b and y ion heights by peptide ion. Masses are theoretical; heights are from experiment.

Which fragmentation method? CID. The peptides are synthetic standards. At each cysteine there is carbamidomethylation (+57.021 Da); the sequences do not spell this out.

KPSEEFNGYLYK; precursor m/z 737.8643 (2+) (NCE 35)
moz: 226.155 | intensity: 12 | id: b2; moz: 310.176 | intensity: 23 | id: y2; moz: 313.187 | intensity: 1 | id: b3; moz: 379.198 | intensity: 1 | id: y6^2; moz: 423.260 | intensity: 15 | id: y3; moz: 442.230 | intensity: 4 | id: b4; moz: 445.206 | intensity: 1 | id: b8^2; moz: 517.253 | intensity: 1 | id: y8^2; moz: 526.738 | intensity: 2 | id: b9^2; moz: 571.272 | intensity: 10 | id: b5;
moz: 583.280 | intensity: 2 | id: b10^2; moz: 586.324 | intensity: 5 | id: y4; moz: 625.290 | intensity: 1 | id: y10^2; moz: 643.345 | intensity: 23 | id: y5; moz: 664.812 | intensity: 9 | id: b11^2; moz: 673.817 | intensity: 100 | id: y11^2; moz: 718.341 | intensity: 8 | id: b6; moz: 757.388 | intensity: 11 | id: y6; moz: 832.384 | intensity: 4 | id: b7; moz: 889.405 | intensity: 6 | id: b8;
moz: 904.456 | intensity: 25 | id: y7; moz: 1033.499 | intensity: 21 | id: y8; moz: 1052.468 | intensity: 26 | id: b9; moz: 1162.542 | intensity: 27 | id: y9; moz: 1165.552 | intensity: 64 | id: b10; moz: 1249.573 | intensity: 54 | id: y10; moz: 1328.616 | intensity: 32 | id: b11; moz: 1346.626 | intensity: 56 | id: y11

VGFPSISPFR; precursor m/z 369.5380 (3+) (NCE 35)
moz: 157.097 | intensity: 6 | id: b2; moz: 175.119 | intensity: 8 | id: y1; moz: 210.124 | intensity: 83 | id: y3^2; moz: 253.640 | intensity: 38 | id: y4^2; moz: 304.166 | intensity: 2 | id: b3; moz: 310.182 | intensity: 1 | id: y5^2; moz: 322.187 | intensity: 14 | id: y2; moz: 401.218 | intensity: 1 | id: b4; moz: 402.224 | intensity: 2 | id: y7^2; moz: 419.240 | intensity: 100 | id: y3;
moz: 475.758 | intensity: 1 | id: y8^2; moz: 488.250 | intensity: 3 | id: b5; moz: 504.269 | intensity: 1 | id: y9^2; moz: 506.272 | intensity: 44 | id: y4; moz: 601.334 | intensity: 3 | id: b6; moz: 688.366 | intensity: 1 | id: b7

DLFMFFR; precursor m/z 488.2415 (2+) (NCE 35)
moz: 175.119 | intensity: 3 | id: y1; moz: 229.118 | intensity: 34 | id: b2; moz: 300.652 | intensity: 1 | id: y4^2; moz: 322.187 | intensity: 10 | id: y2; moz: 374.186 | intensity: 14 | id: y5^2; moz: 376.187 | intensity: 33 | id: b3; moz: 430.728 | intensity: 3 | id: y6^2; moz: 469.256 | intensity: 33 | id: y3; moz: 507.227 | intensity: 11 | id: b4; moz: 600.296 | intensity: 53 | id: y4;
moz: 654.296 | intensity: 6 | id: b5; moz: 747.365 | intensity: 100 | id: y5; moz: 801.364 | intensity: 3 | id: b6; moz: 860.449 | intensity: 1 | id: y6

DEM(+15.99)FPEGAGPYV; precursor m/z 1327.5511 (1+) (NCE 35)
moz: 378.202 | intensity: 1 | id: y3; moz: 392.112 | intensity: 1 | id: b3; moz: 435.224 | intensity: 2 | id: y4; moz: 506.261 | intensity: 1 | id: y5; moz: 539.181 | intensity: 3 | id: b4; moz: 563.282 | intensity: 9 | id: y6; moz: 636.233 | intensity: 2 | id: b5; moz: 692.325 | intensity: 1 | id: y7; moz: 765.276 | intensity: 6 | id: b6; moz: 789.378 | intensity: 100 | id: y8;
moz: 822.297 | intensity: 7 | id: b7; moz: 893.335 | intensity: 80 | id: b8; moz: 936.446 | intensity: 26 | id: y9; moz: 950.356 | intensity: 42 | id: b9; moz: 1047.409 | intensity: 3 | id: b10; moz: 1083.482 | intensity: 18 | id: y10; moz: 1210.472 | intensity: 56 | id: b11; moz: 1212.524 | intensity: 5 | id: y11